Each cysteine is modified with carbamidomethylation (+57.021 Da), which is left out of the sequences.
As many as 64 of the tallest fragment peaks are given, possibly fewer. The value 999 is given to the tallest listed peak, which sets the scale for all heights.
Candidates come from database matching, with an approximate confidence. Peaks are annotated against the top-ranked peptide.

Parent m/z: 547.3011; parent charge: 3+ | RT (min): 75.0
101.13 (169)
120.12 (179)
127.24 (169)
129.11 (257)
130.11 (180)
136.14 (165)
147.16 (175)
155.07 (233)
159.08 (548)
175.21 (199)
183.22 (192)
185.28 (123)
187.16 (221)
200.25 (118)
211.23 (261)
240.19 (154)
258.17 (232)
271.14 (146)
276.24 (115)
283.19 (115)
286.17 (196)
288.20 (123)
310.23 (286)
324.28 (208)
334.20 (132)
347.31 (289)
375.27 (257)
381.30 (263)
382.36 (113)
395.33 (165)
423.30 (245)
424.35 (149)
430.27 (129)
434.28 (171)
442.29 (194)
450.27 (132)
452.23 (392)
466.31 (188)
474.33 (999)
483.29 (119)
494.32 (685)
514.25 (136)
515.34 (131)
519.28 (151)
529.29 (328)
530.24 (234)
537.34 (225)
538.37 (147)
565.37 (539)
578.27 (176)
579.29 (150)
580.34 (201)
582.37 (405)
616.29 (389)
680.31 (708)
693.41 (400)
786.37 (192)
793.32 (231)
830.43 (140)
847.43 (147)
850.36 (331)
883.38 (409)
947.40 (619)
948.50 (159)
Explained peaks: y1 147.16; y2 276.24; y5 680.31; y6 793.32; y7 850.36; y8 947.40; y8^2 474.33; b2 211.23; b3 324.28; b4 423.30; b6 565.37; b7 693.41; b9 847.43; y1-H2O 129.11; y2-H2O 258.17; a2 183.22; y3 or b7^2 347.31; y4 or b5 494.32; imm W 159.08; y8 13C 948.50
Candidate peptides:
1) LPLVAAQPGIWM[Oxidation]AEK (near certain, 99%)
Mods: oxidation on M12
Elemental formula: C76H122N18O20S
Theoretical neutral mass: 1638.8803 Da
Matched intensity: 46%
Backbone bonds with an ion: 10 of 14
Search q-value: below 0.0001
Measured neutral mass: 1638.881 Da
Order not fixed by the main ion series: L1-P2, W11-A13

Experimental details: organism=Salmonella phage SPN3US. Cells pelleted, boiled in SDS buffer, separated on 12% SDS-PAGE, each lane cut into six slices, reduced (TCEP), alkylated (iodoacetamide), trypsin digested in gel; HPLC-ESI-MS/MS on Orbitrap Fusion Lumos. Sample conditions: material: cells; medium: M9CA medium with glucose. Digest: trypsin. MS/MS acquired on Orbitrap Fusion Lumos. The fragment scans are low resolution (about ±0.5 m/z).